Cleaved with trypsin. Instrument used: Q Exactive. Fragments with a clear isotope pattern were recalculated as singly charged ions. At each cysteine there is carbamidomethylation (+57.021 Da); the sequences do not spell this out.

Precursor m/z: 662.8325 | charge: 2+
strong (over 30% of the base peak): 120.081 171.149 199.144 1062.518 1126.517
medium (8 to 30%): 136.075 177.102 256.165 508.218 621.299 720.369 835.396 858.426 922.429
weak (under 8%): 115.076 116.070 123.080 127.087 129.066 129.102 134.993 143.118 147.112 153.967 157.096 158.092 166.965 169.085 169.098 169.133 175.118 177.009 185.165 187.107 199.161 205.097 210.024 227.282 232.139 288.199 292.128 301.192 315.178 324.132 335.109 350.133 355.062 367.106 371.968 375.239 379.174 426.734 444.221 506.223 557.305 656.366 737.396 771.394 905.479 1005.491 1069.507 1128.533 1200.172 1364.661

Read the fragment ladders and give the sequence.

Since the precursor at m/z 662.8325 has charge 2+, its neutral mass is 1323.650 Da.

y ions read from the C-terminal end; the starting point is water plus a proton (19.018):
y1 175.118: +156.100 = R
y2 232.139: +57.021 = G
y3 379.174: +147.035 = M(+15.99)
y4 508.218: +129.044 = E
y5 621.299: +113.081 = L/I
y6 720.369: +99.070 = V
y7 835.396: +115.027 = D
y8 922.429: +87.033 = S
y10 1126.517: +204.088 = perhaps F + G (order unknown)
From the last y ion up to MH+: 198.14 = possibly V + V

b ions read from the N-terminal end; the starting point is a proton (1.007):
b2 199.144: +198.137 = possibly V + V
b3 256.165: +57.021 = G

Across the two ladders, b 256.165 to the complement of y 922.429: 147.07 = F

Together the steps give <gap 198.137>GFSDVLEM(ox)GR, with each open stretch written as its mass. L is written for L/I.

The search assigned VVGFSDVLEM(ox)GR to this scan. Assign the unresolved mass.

VV weighs 198.137, for the gap of 198.137.
Calculated mass 1323.649 Da; observed 1323.650 Da.

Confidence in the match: very high
Interpreted peaks: 120.081 is imm F, 129.102 is int VG-CO, 157.096 is int VG, 158.092 is y1-NH3, 171.149 is a2, 175.118 is y1, 177.102 is int GF-CO, 199.144 is b2, 205.097 is int GF, 232.139 is y2, 256.165 is b3, 292.128 is int GFS, 315.178 is y3-CH4SO, 350.133 is int FSD, 379.174 is y3, 444.221 is y4-CH4SO, 508.218 is y4, 557.305 is y5-CH4SO, 621.299 is y5, 720.369 is y6, 771.394 is y7-CH4SO, 835.396 is y7, 858.426 is y8-CH4SO, 922.429 is y8, 1005.491 is y9-CH4SO, 1062.518 is y10-CH4SO, 1126.517 is y10